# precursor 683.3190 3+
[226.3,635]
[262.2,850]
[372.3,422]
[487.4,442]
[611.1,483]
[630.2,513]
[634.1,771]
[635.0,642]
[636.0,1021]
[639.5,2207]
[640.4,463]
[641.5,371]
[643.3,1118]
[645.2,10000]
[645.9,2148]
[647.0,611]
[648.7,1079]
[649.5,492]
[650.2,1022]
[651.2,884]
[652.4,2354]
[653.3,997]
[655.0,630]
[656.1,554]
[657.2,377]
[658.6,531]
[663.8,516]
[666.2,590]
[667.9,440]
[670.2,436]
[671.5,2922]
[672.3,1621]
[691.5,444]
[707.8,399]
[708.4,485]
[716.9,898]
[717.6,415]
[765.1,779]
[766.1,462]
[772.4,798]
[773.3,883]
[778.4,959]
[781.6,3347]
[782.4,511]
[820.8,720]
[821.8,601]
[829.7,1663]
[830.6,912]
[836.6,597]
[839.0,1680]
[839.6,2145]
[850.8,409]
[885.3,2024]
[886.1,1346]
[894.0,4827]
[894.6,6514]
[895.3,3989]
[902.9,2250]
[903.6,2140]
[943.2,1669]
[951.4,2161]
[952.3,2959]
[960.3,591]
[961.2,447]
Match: EKQTEAT[Phospho]NALAEM[Oxidation]KYPK
How sure: 75%
Alternatives: EKQTEATNALAEM[Oxidation]KY[Phospho]PK [20%]
Same sequence; the site is what is uncertain.
Source protein: Lysine-specific demethylase 2B (Kdm2b, Q6P1G2)
Residues: 178-194
Species: Mus musculus
Measured neutral mass: 2046.935 Da
Labelled peaks, taking the likeliest candidate:
mz,ion
487.4,b(4)
667.9,y(12)-H3PO4++
716.9,y(12)++
781.6,y(13)++
894.0,b(15)-H2O++
902.9,b(15)++ or b(16)-H3PO4++

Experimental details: Sample source (organism): Mus musculus. Sample details: material: secondary neurospheres (neural stem cells). The proteins had been digested by trypsin. MS instrument: LTQ Orbitrap. MS2 resolution: low (0.5 m/z tolerance).